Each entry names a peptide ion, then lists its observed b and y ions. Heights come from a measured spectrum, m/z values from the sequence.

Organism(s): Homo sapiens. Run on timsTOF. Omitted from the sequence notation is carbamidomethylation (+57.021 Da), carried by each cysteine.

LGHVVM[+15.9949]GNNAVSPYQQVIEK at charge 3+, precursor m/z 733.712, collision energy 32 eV
276.16 50 y2+
308.17 45 b3+
389.24 27 y3+
407.24 42 b4+
469.73 98 b9++
488.31 18 y4+
502.77 75 y8++
505.25 100 b10++
506.31 33 b5+
546.29 92 y9++
554.78 58 b11++
595.82 67 y10++
598.30 83 b12++
616.37 40 y5+
631.34 49 y11++
653.34 34 b6+
744.43 32 y6+
824.41 20 b8+
907.49 27 y7+
938.45 17 b9+
946.48 20 y17++
962.49 29 b18++
1004.54 46 y8+
1009.49 50 b10+
1015.01 47 y18++
1091.57 66 y9+
1108.56 32 b11+
1190.64 15 y10+
1195.59 35 b12+
1261.68 18 y11+

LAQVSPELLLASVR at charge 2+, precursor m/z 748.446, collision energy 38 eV
274.19 10 y2+
313.19 52 b3+
361.22 16 y3+
412.26 37 b4+
432.26 23 y4+
499.29 12 b5+
545.34 33 y5+
658.42 16 y6+
725.38 13 b7+
771.51 14 y7+
838.47 17 b8+
900.55 10 y8+
951.55 18 b9+
997.60 52 y9+
1084.64 100 y10+
1183.70 25 y11+
1311.76 10 y12+
1382.80 10 y13+

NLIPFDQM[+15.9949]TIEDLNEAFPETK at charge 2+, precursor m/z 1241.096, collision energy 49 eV
228.13 61 b2+
341.22 56 b3+
474.26 100 y4+
621.32 90 y5+
692.36 48 y6+
828.43 34 b7+
975.46 71 b8+
1292.60 50 y11+

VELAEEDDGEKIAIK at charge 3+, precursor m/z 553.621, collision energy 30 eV
229.12 26 b2+
260.20 14 y2+
331.23 20 y3+
342.20 32 b3+
379.74 67 y7++
413.24 25 b4+
437.26 21 y8++
444.32 26 y4+
494.77 35 y9++
559.29 31 y10++
572.41 26 y5+
608.27 67 b11++
623.81 25 y11++
659.33 40 y12++
700.33 51 b13++
701.46 23 y6+
715.87 100 y13++
758.48 17 y7+
780.39 41 y14++
873.50 24 y8+
901.38 17 b8+
988.53 22 y9+
1087.44 16 b10+
1117.57 17 y10+
1246.62 15 y11+
1317.65 12 y12+

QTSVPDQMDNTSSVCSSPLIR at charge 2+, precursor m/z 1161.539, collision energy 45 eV
416.21 43 b4+
672.40 100 y6+
832.43 47 y7+
1002.42 44 b9+
1018.53 41 y9+
1320.66 46 y12+

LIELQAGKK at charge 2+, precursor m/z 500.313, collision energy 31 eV
227.18 9 b2+
275.21 6 y2+
332.23 6 y3+
356.22 23 b3+
403.27 19 y4+
469.30 6 b4+
531.32 29 y5+
597.36 3 b5+
644.41 43 y6+
773.45 100 y7+
886.54 13 y8+